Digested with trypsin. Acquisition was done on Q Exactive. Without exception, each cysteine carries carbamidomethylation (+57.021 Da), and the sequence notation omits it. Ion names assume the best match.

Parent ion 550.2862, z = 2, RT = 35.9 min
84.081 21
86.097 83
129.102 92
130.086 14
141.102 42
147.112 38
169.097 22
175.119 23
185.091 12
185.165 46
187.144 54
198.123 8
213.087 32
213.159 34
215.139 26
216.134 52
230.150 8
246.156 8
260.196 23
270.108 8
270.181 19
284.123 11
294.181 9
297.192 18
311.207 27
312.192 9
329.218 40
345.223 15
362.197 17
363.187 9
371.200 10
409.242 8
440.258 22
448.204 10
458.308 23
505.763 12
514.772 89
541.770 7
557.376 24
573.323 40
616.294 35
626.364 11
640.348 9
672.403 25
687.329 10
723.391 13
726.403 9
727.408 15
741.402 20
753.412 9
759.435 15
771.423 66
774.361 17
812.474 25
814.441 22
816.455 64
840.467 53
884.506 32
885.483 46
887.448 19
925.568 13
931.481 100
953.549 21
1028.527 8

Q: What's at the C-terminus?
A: Arginine (R)

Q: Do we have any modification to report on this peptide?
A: No.

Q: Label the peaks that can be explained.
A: 175.119 y1+ +R, 246.156 y2+ +A, 345.223 y3+ +V, 458.308 y4+ +I, 557.376 y5+ +V, 672.403 y6+ +D, 759.435 y7+ +S, 816.455 y8+ +G, 931.481 y9+ +D, 1028.527 y10+ +P, 514.772 y10++, 169.097 b2+ +AP, 284.123 b3+ +D, 505.763 y10-H2O++, 141.102 a2+, 270.108 int PDG, 86.097 imm(L/I)

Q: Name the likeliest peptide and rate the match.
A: APDGSDVIVAR (confidence 0.90)

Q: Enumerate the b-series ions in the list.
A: b2 and b3.

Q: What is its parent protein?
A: Cytochrome bc1 complex Rieske iron-sulfur subunit (RAM_13875, A0A9R0U850), residues 68 to 78.

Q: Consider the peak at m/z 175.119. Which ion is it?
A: The peak at m/z 175.119 is the ion y1+, which here means the last residue (R), charge 1+.